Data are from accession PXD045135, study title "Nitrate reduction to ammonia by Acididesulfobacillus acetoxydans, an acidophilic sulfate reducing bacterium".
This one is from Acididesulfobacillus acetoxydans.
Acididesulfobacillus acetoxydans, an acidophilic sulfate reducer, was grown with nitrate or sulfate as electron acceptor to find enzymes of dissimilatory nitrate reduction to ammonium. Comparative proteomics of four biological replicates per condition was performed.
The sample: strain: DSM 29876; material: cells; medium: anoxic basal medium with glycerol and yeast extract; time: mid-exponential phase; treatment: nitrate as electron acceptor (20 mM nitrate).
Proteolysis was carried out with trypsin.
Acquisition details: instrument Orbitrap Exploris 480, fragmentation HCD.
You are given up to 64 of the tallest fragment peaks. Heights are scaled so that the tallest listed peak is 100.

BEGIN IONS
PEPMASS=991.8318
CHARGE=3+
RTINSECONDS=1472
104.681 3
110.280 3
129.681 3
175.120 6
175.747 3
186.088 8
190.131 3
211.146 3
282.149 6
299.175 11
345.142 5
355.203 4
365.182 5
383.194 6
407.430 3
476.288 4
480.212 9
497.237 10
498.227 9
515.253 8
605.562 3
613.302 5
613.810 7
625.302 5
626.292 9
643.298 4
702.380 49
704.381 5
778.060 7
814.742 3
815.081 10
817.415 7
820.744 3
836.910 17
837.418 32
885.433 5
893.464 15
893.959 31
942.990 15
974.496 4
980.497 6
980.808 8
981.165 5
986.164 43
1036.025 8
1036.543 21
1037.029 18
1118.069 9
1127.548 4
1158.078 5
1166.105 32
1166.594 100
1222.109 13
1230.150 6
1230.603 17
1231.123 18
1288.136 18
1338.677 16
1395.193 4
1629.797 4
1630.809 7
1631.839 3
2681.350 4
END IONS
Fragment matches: {"175.12": "y1", "186.09": "b2", "282.15": "b3-NH3", "299.18": "b3", "345.14": "internal TDQ", "383.19": "b4-NH3", "476.29": "y4", "497.24": "b5-H2O", "498.23": "b5-NH3", "515.25": "b5", "613.30": "y10^2", "613.81": "y10^2 13C", "625.30": "b6-H2O", "626.29": "b6-NH3", "643.30": "b6", "702.38": "y6", "817.42": "y7", "836.91": "y14^2", "837.42": "y14^2 13C", "885.43": "b8-H2O", "893.46": "y15^2", "893.96": "y15^2 13C", "942.99": "y16^2", "986.16": "prec-NH3^3", "1036.03": "y17^2", "1127.55": "b19-H2O^2", "1166.11": "y19^2", "1631.84": "b14-H2O"}
Sequence: QGLTDQPYWVLPNHVHRDDPETTVR
Reliability: 0.99
PTMs: none
Formula: C131H197N39O41
Intensity explained: 51%
Backbone bonds with an ion: 13 of 24
Protein: asparagine synthase (glutamine-hydrolyzing) (DEACI_2460, A0A8S0WZ31)
Neutral mass: 2972.474 Da
Residues the ladder does not order: Q1-G2, T4-D5, P7-Y8, P12-V15, H16-D18, P20-E21, T22-V24